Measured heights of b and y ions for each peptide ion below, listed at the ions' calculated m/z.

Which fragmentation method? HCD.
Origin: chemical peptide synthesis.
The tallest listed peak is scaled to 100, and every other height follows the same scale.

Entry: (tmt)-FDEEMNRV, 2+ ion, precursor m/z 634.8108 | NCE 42
118.086 5 y_1
274.187 10 y_2
377.239 24 b_1
388.230 7 y_3
492.266 86 b_2
519.271 29 y_4
576.271 12 b_7++
621.308 62 b_3
648.313 19 y_5
750.351 100 b_4
777.356 45 y_6
881.391 19 b_5
892.383 12 y_7
995.434 17 b_6

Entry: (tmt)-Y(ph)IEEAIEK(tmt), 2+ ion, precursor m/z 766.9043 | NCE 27
376.276 100 y_1
473.200 55 b_1
505.318 58 y_2
586.284 27 b_2
618.402 36 y_3
689.440 48 y_4
715.327 39 b_3
818.482 31 y_5
844.369 50 b_4
915.406 31 b_5
947.525 21 y_6
1028.490 34 b_6
1060.609 41 y_7
1157.533 52 b_7

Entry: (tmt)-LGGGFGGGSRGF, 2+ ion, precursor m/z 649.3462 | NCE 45
166.086 58 y_1
223.108 29 y_2
343.254 76 b_1
379.209 16 y_3
400.276 36 b_2
457.297 27 b_3
466.241 7 y_4
514.319 100 b_4
523.262 4 y_5
538.296 5 b_10++
566.807 3 b_11++
580.284 9 y_6
637.305 16 y_7
661.387 26 b_5
718.409 26 b_6
775.430 22 b_7
784.374 5 y_8
832.451 19 b_8
841.395 6 y_9
898.417 7 y_10
919.484 8 b_9
955.438 34 y_11

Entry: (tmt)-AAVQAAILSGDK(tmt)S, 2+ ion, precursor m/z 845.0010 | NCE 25
301.207 24 b_1
372.244 26 b_2
463.308 100 y_2
471.313 55 b_3
578.335 8 y_3
599.371 39 b_4
635.356 23 y_4
670.409 35 b_5
722.388 45 y_5
741.446 38 b_6
792.480 57 b_12++
835.472 42 y_6
854.530 44 b_7
948.556 22 y_7
967.614 27 b_8
1019.593 23 y_8
1054.646 10 b_9
1090.631 20 y_9
1218.689 17 y_10
1226.694 31 b_11
1317.758 8 y_11

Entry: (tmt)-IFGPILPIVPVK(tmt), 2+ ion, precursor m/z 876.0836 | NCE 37
343.254 40 b_1
376.276 31 y_1
475.344 2 y_2
490.323 27 b_2
547.344 28 b_3
554.389 1 y_8++
572.397 100 y_3
644.397 5 b_4
671.465 20 y_4
757.481 40 b_5
784.549 2 y_5
870.565 53 b_6
881.602 51 y_6
967.618 3 b_7
994.686 9 y_7
1080.702 14 b_8
1179.770 15 b_9
1204.823 5 y_9
1261.844 5 y_10
1375.891 1 b_11
1408.913 5 y_11

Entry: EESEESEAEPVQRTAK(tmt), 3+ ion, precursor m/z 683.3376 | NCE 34
259.092 17 b_2
346.124 15 b_3
352.734 3 y_4++
376.276 3 y_1
416.764 3 y_5++
447.313 2 y_2
466.298 1 y_6++
475.167 3 b_4
514.824 71 y_7++
548.361 3 y_3
579.346 27 y_8++
614.864 58 y_9++
679.385 39 y_10++
722.901 100 y_11++
787.423 52 y_12++
851.944 15 y_13++
895.460 30 y_14++
1028.641 2 y_7

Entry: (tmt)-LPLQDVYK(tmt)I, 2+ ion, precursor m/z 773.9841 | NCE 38
343.254 100 b_1
440.307 5 b_2
489.360 17 y_2
553.391 8 b_3
602.861 5 y_8++
652.423 29 y_3
681.450 6 b_4
708.437 13 b_8++
751.492 25 y_4
796.477 25 b_5
866.518 16 y_5
895.545 8 b_6
994.577 13 y_6
1058.608 3 b_7
1107.661 6 y_7
1204.714 69 y_8

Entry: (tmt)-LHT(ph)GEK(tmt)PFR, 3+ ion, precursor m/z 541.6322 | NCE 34
175.119 45 y_1
240.660 5 b_2++
343.254 25 b_1
388.753 66 y_4++
419.240 21 y_3
480.313 17 b_2
481.785 100 y_6++
602.828 10 b_6++
724.889 6 b_8++

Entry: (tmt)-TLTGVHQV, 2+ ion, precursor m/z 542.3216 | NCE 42
118.086 2 y_1
246.145 4 y_2
331.218 14 b_1
383.204 8 y_3
419.753 7 b_6++
444.302 13 b_2
483.782 2 b_7++
545.350 19 b_3
602.371 100 b_4
701.440 72 b_5
838.498 4 b_6

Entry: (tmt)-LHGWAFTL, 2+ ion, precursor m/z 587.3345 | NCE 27
132.102 2 y_1
233.150 29 y_2
343.254 3 b_1
362.211 27 b_4++
380.218 6 y_3
397.729 100 b_5++
471.263 45 b_6++
480.313 7 b_2
521.787 33 b_7++
537.335 7 b_3
723.414 13 b_4
794.451 26 b_5
941.519 16 b_6